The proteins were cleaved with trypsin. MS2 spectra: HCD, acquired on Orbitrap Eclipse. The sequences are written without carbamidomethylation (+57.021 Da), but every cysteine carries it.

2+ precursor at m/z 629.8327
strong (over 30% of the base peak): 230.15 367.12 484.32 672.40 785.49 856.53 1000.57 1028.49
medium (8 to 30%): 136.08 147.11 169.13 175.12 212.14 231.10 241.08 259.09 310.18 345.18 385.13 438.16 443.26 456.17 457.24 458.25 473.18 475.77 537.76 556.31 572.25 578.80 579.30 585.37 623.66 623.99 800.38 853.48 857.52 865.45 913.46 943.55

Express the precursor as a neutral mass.
1257.651 Da, found by subtracting 1.00728 from the m/z and multiplying the difference by 2.

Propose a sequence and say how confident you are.
EEGSALSTPIVR [confident, 99%]

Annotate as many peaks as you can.
175.12 -> y1; 231.10 -> a2; 241.08 -> b2-H2O; 259.09 -> b2; 385.13 -> b4-H2O; 456.17 -> b5-H2O; 484.32 -> y4; 556.31 -> y11-H2O²⁺; 585.37 -> y5; 672.40 -> y6; 785.49 -> y7; 856.53 -> y8; 943.55 -> y9; 1000.57 -> y10
Likely co-fragmented peptide: TKDIEDVFYK (2+, m/z 629.32): 147.11 -> y1; 230.15 -> b2; 310.18 -> y2; 345.18 -> b3; 457.24 -> y3; 800.38 -> y6; 913.46 -> y7; 1028.49 -> y8